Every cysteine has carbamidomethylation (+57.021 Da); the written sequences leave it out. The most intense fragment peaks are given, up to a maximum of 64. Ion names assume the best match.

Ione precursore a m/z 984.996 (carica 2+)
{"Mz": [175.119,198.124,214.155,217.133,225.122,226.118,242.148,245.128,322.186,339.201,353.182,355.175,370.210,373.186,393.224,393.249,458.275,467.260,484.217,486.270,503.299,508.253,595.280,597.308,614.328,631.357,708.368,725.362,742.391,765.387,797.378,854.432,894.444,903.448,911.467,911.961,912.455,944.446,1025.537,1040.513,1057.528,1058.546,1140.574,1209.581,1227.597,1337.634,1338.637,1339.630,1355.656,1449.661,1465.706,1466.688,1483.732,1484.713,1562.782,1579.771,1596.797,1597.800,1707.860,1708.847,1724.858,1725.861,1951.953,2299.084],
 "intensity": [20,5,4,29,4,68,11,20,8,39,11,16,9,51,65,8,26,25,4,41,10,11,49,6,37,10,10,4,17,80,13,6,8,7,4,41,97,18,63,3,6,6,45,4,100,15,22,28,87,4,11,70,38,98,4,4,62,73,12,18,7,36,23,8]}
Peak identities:
- y1+, 175.119
- int PQ-CO, 198.124
- int QL-CO, 214.155
- a2+, 217.133
- int PQ, 226.118
- int QL, 242.148
- b2+, 245.128
- y2+, 322.186
- int PQL, 339.201
- b3-H2O+, 355.175
- int QLQ, 370.210
- b3+, 373.186
- y3+, 393.224
- a4+, 458.275
- int PQLQ, 467.260
- b4+, 486.270
- y4+, 508.253
- y5+, 595.280
- b5-NH3+, 597.308
- b5+, 614.328
- y6+, 708.368
- b6-NH3+, 725.362
- b6+, 742.391
- y7+, 765.387
- y8-H2O+, 894.444
- y8+, 912.455
- b8+, 944.446
- y9+, 1025.537
- b9+, 1057.528
- y10+, 1140.574
- y11-H2O+, 1209.581
- y11+, 1227.597
- y12-H2O+, 1337.634
- y12-NH3+, 1338.637
- y12-NH3+ isotope, 1339.630
- y12+, 1355.656
- y13-H2O+, 1465.706
- y13-NH3+, 1466.688
- y14-NH3+, 1579.771
- y14+, 1596.797
- y14+ isotope, 1597.800
- y15+, 1724.858
Assignment: FPQLQQSDIFGLSDAFR
Certainty: very strong
Mods: none
Calculated monoisotopic mass: 1967.9741 Da
Protein: Fimbrin (SMACR_06170, A0A8S8ZRL9)
Protein positions: 10-26

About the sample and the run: Source organism: Sordaria macrospora. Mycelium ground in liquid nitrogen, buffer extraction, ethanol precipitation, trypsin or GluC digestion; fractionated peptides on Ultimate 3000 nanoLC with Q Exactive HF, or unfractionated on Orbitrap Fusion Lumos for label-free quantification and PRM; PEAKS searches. Protein digestion was performed with trypsin.